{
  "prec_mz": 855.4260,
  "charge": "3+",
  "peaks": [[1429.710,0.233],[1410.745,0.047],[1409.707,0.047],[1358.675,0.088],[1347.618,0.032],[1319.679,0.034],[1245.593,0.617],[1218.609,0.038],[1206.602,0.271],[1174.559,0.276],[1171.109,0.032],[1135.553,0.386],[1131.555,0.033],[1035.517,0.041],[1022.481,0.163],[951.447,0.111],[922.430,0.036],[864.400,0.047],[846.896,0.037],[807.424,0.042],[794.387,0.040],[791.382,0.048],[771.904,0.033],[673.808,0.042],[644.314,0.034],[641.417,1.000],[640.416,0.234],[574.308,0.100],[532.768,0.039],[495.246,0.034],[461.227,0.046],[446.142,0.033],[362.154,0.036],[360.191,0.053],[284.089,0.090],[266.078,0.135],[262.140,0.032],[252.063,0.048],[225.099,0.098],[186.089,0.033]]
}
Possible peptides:
- SHHVITANEGQAIALASGYHMATGK (99%)
Precursor error: -1.6 ppm
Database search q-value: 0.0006
Protein: 2-hydroxyacyl-CoA lyase 2 (NEMVEDRAFT_v1g168076, A7S9N4)
Location: 113-137
Observed mass: 2563.256 Da
Fragment assignments:
644.314 y6
864.400 y8
951.447 y9
1022.481 y10
1135.553 y11
1206.602 y12
1319.679 y13
225.099 b2
362.154 b3
461.227 b4
574.308 b5
495.246 b9²⁺
1174.559 b11
1245.593 b12
1358.675 b13
1429.710 b14
771.904 b15²⁺
807.424 b16²⁺
186.089 internal AN

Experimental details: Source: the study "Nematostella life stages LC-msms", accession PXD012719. Sampled organism(s): Nematostella vectensis. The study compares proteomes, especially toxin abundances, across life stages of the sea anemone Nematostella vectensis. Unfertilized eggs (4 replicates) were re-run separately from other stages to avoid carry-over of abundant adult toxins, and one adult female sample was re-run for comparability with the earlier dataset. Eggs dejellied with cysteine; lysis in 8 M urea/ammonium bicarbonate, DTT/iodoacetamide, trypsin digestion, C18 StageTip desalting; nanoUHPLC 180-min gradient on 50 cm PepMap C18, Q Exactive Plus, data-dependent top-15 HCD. enzyme=trypsin. Processing: isotope clusters collapsed and converted to charge 1; other peaks left as measured.